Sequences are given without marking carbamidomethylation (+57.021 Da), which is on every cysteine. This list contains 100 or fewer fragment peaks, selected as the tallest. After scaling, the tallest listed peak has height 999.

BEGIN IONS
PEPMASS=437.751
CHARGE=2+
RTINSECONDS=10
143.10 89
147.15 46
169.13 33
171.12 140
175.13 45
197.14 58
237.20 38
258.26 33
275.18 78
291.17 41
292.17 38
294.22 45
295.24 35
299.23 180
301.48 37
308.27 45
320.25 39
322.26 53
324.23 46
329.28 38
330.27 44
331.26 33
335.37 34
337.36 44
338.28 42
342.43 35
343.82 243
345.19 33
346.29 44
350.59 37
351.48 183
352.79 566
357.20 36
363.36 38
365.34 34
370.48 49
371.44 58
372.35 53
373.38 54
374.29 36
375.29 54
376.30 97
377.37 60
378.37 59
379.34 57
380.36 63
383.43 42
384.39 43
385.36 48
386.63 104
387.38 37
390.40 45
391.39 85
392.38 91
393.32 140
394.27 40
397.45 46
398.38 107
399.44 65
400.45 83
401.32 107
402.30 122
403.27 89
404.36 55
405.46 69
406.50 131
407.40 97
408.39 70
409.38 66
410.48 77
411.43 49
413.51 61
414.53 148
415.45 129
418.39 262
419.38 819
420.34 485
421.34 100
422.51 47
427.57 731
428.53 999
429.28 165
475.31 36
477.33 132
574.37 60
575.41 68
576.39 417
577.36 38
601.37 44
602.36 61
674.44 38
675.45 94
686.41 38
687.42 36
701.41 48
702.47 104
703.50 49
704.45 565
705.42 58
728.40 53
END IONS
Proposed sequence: AVQVTTGAK (near certain)
Mods: none | Molecular formula: C37H67N11O13 | Calculated mass: 873.4920 Da | Cleavages seen: 7 of 8 | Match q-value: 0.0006 | Order not fixed by the main ion series: G7-A8
Matched peaks: 143.10 -> a2, 147.15 -> y1, 171.12 -> b2, 275.18 -> y3, 299.23 -> b3, 352.79 -> y7++, 376.30 -> y4, 398.38 -> b4, 402.30 -> y8++, 428.53 -> p-H2O++, 477.33 -> y5, 576.39 -> y6, 577.36 -> y6 isotope, 686.41 -> y7-H2O, 704.45 -> y7, 705.42 -> y7 isotope, 728.40 -> b8

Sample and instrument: Proteins were subjected to digestion with trypsin. MS/MS acquired on LTQ Orbitrap Velos. Fragments were measured at unit resolution, so match them within 0.5 m/z.